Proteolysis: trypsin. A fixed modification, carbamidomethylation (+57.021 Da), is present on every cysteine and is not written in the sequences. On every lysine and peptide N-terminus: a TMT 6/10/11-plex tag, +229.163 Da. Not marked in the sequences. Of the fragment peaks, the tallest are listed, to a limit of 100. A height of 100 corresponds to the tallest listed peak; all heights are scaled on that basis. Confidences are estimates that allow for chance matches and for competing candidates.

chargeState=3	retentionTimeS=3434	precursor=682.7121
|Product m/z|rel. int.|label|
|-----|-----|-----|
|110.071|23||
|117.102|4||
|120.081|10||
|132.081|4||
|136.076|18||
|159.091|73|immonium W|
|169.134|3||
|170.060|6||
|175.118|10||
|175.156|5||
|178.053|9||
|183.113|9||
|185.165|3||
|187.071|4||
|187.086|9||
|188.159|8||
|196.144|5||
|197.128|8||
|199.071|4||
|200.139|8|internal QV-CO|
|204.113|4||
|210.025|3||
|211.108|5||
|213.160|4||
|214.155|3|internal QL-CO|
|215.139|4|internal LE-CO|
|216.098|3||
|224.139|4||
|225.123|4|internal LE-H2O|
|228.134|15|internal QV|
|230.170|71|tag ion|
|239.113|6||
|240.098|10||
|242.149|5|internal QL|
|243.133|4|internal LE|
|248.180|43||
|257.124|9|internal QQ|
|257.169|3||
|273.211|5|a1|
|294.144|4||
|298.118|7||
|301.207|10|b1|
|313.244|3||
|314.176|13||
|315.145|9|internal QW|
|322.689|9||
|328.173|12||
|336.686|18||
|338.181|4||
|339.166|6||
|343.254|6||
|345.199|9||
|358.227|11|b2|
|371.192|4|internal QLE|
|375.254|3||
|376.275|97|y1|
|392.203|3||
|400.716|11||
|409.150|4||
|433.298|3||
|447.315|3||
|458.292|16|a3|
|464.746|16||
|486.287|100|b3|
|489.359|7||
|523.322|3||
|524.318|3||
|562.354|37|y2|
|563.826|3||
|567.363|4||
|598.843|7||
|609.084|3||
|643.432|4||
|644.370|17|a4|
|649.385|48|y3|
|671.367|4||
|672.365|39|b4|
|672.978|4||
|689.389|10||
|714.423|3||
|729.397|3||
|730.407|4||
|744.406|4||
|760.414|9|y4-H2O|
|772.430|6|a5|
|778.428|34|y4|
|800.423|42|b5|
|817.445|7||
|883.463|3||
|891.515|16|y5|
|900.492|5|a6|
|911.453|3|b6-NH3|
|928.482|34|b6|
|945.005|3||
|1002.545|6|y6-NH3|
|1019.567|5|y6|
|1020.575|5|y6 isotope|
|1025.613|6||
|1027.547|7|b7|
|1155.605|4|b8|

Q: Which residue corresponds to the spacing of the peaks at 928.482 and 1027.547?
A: Delta = 99.065; match: valine (V) (residue mass 99.068).

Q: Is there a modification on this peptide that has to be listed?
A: None to report.

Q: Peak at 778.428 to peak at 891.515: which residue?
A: The gap equals 113.087 and corresponds to leucine or isoleucine (L/I), which has a residue mass of 113.084.

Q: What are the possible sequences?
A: AGQWQQVQLESWK (prob. 99%)

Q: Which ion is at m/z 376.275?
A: m/z 376.275 is due to y1, that is, the last residue (K), charge 1+.

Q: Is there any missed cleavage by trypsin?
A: Zero.